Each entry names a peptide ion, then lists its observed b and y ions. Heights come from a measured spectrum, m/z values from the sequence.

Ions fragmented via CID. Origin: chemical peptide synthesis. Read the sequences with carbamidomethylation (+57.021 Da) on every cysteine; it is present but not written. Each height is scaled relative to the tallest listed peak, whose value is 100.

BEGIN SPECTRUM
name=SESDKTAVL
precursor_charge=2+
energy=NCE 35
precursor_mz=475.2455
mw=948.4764
"Ion m/z","Abundance","ion"
"217.082","31","b2"
"231.170","11","y2"
"266.179","1","y5^2+"
"274.122","1","b5^2+"
"302.207","1","y3"
"304.114","4","b3"
"360.164","3","b7^2+"
"367.208","1","y7^2+"
"403.255","4","y4"
"409.698","57","b8^2+"
"419.141","7","b4"
"531.350","2","y5"
"547.236","4","b5"
"646.377","7","y6"
"648.284","2","b6"
"719.321","26","b7"
"733.409","72","y7"
"818.389","100","b8"
"862.452","1","y8"
END SPECTRUM

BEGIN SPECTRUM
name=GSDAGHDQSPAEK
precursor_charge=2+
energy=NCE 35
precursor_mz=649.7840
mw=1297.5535
"Ion m/z","Abundance","ion"
"276.155","3","y2"
"388.146","4","b5"
"444.245","17","y4"
"456.215","22","y8^2+"
"520.244","39","y10^2+"
"525.205","12","b6"
"531.277","5","y5"
"576.731","7","b12^2+"
"577.757","3","y11^2+"
"621.273","12","y12^2+"
"640.232","100","b7"
"659.336","11","y6"
"774.363","25","y7"
"855.323","6","b9"
"911.422","4","y8"
"968.443","2","y9"
"1023.413","6","b11"
"1039.480","3","y10"
"1152.455","3","b12"
"1154.507","5","y11"
END SPECTRUM

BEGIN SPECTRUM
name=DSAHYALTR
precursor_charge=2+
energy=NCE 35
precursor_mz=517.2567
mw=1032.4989
"Ion m/z","Abundance","ion"
"175.119","6","y1"
"203.066","1","b2"
"206.085","1","b4^2+"
"274.103","1","b3"
"276.167","7","y2"
"287.616","1","b5^2+"
"312.179","1","y5^2+"
"323.135","1","b6^2+"
"380.709","88","y6^2+"
"389.251","12","y3"
"411.162","27","b4"
"416.227","28","y7^2+"
"430.201","2","b8^2+"
"459.743","100","y8^2+"
"460.288","100","y4"
"574.226","15","b5"
"623.351","80","y5"
"645.263","8","b6"
"758.347","4","b7"
"760.410","19","y6"
"831.447","4","y7"
"859.394","3","b8"
"918.479","1","y8"
END SPECTRUM

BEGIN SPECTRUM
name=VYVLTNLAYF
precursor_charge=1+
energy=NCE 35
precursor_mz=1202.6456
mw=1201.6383
"Ion m/z","Abundance","ion"
"362.207","1","b3"
"400.187","1","y3"
"475.292","1","b4"
"513.271","2","y4"
"576.339","1","b5"
"627.314","5","y5"
"690.382","5","b6"
"728.361","4","y6"
"803.466","18","b7"
"841.445","3","y7"
"874.503","45","b8"
"940.514","2","y8"
"1037.567","100","b9"
"1103.577","1","y9"
END SPECTRUM

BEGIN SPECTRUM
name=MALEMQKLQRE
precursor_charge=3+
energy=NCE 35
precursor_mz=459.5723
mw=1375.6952
"Ion m/z","Abundance","ion"
"148.060","1","y1"
"152.584","1","y2^2+"
"203.085","11","b2"
"273.156","1","y4^2+"
"304.162","1","y2"
"316.169","6","b3"
"337.203","2","y5^2+"
"401.233","2","y6^2+"
"416.706","2","b7^2+"
"432.220","5","y3"
"445.212","3","b4"
"466.753","8","y7^2+"
"473.248","1","b8^2+"
"531.274","17","y8^2+"
"537.278","1","b9^2+"
"545.304","3","y4"
"576.252","1","b5"
"587.816","100","y9^2+"
"615.328","5","b10^2+"
"623.335","69","y10^2+"
"673.399","1","y5"
"704.311","1","b6"
"801.458","1","y6"
"832.406","1","b7"
"932.498","1","y7"
"1061.541","1","y8"
END SPECTRUM